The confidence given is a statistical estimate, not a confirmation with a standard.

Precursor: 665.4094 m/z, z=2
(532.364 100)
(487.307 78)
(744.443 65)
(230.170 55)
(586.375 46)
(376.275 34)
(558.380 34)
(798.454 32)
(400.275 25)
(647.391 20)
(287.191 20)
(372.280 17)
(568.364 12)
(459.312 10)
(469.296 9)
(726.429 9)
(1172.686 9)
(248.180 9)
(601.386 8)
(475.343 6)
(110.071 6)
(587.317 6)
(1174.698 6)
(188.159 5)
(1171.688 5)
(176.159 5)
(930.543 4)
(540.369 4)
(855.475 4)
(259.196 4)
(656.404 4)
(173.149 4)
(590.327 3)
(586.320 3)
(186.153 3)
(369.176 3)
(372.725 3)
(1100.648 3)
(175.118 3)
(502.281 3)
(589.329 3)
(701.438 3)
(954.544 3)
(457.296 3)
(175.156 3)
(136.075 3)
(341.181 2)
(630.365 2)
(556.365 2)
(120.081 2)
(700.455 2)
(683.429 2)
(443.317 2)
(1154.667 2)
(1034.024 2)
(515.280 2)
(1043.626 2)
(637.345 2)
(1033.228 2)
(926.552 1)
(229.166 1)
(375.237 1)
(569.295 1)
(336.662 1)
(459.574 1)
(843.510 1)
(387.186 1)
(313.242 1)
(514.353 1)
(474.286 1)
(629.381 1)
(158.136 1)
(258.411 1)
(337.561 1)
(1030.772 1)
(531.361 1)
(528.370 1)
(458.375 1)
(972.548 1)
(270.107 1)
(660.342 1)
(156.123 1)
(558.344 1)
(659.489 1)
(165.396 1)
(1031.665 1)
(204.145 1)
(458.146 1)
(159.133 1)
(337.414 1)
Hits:
#1 [TMT6plex]-GLSVPN[Deamidated]GVK[TMT6plex]	0.99
Modifications: a TMT 6/10/11-plex tag on the N-terminus, deamidation on N6 and a TMT 6/10/11-plex tag on K9
Monoisotopic mass: 1328.8069 Da
Precursor mass error: -2.0 ppm
Intensity explained: 79%
Bonds covered: 8 of 8
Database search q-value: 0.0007
Source protein: Disabled homolog 2 (Dab2, P98078)
Organism: Mus musculus
Precursor neutral mass: 1328.804 Da
Matched peaks:
376.275,y1
475.343,y2
532.364,y3
647.391,y4
744.443,y5
372.725,y5²⁺
843.510,y6
930.543,y7
1043.626,y8
287.191,b1
400.275,b2
487.307,b3
586.375,b4
683.429,b5
798.454,b6
855.475,b7
954.544,b8
514.353,y3-H2O
629.381,y4-H2O
630.365,y4-NH3
469.296,b3-H2O
568.364,b4-H2O
259.196,a1
372.280,a2
459.312,a3
558.380,a4
926.552,a8
656.404,precursor-H2O²⁺
270.107,int(PN[Deamidated]G)
369.176,int(VPN[Deamidated]G)
230.170,whole tag

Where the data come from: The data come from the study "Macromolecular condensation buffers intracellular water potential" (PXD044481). The sample derives from Mus musculus. Recorded for this sample: material: primary lung fibroblasts; tmt channels: control, hypoosmotic, hyperosmotic, low temperature, high temperature (duplicates) mixed in one run. Enzymatic digestion was performed using trypsin. Recorded with HCD fragmentation (instrument: Q Exactive).